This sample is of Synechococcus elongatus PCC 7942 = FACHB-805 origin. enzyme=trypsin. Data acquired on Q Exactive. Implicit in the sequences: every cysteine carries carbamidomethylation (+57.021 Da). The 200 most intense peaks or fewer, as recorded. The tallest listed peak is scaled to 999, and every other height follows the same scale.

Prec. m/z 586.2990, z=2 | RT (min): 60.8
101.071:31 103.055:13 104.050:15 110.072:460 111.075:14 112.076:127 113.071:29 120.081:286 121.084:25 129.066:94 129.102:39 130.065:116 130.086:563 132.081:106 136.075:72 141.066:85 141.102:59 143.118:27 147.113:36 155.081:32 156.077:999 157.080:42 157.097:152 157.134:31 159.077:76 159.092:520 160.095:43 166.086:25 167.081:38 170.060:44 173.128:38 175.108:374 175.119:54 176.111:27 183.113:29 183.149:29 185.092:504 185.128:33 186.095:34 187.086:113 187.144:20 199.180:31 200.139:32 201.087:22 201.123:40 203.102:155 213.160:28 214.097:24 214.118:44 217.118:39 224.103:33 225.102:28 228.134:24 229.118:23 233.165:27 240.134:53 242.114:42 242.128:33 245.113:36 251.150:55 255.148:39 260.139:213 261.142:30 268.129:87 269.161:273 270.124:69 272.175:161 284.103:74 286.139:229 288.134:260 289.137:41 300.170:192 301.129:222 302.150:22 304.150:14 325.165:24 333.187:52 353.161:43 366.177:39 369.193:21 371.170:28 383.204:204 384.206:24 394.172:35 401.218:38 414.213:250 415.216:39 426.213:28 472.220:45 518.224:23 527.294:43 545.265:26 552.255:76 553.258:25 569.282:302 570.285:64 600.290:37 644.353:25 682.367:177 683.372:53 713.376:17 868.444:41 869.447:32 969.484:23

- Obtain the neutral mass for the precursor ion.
  With 1.00728 as the proton mass, (m/z − 1.00728) × 2 = 1170.583 Da.

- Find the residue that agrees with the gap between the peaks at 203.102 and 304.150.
  The interval measures 101.048 and matches threonine (T), residue mass 101.048.

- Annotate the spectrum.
  156.077 -> y1+ +H | 269.161 -> y2+ +L | 383.204 -> y3+ +N | 569.282 -> y4+ +W | 682.367 -> y5+ +I | 868.444 -> y6+ +W | 969.484 -> y7+ +T | 203.102 -> b2+ +TT | 304.150 -> b3+ +T | 251.150 -> y2-H2O+ | 366.177 -> y3-NH3+ | 552.255 -> y4-NH3+ | 426.213 -> y6-NH3++ | 185.092 -> b2-H2O+ | 286.139 -> b3-H2O+ | 472.220 -> b4-H2O+ | 175.108 -> a2+ | 200.139 -> internal NL-CO | 228.134 -> internal NL | 260.139 -> internal TW-CO | 270.124 -> internal TW-H2O | 272.175 -> internal WI-CO | 288.134 -> internal TW | 300.170 -> internal WI | 301.129 -> internal WN | 401.218 -> internal TWI | 414.213 -> internal IWN | 527.294 -> internal IWNL | 600.290 -> internal WIWN | 110.072 -> immonium H | 159.092 -> immonium W | 111.075 -> immonium H 13C | 157.080 -> y1+ 13C | 160.095 -> immonium W 13C | 176.111 -> a2+ 13C | 186.095 -> b2-H2O+ 13C | 261.142 -> internal TW-CO 13C | 289.137 -> internal TW 13C | 384.206 -> y3+ 13C | 415.216 -> internal IWN 13C | 553.258 -> y4-NH3+ 13C | 570.285 -> y4+ 13C | 683.372 -> y5+ 13C | 869.447 -> y6+ 13C

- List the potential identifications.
  TTTWIWNLH, 99%

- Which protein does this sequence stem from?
  Photosystem I P700 chlorophyll a apoprotein A1 (psaA, Q31LJ0), residues 44 to 52.

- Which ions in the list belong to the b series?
  b2 and b3.

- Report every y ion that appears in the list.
  y1, y2, y3, y4, y5, y6 and y7.

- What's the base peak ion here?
  The peak at m/z 156.077 is assigned to y1+, which represents the last residue (H), charge 1+.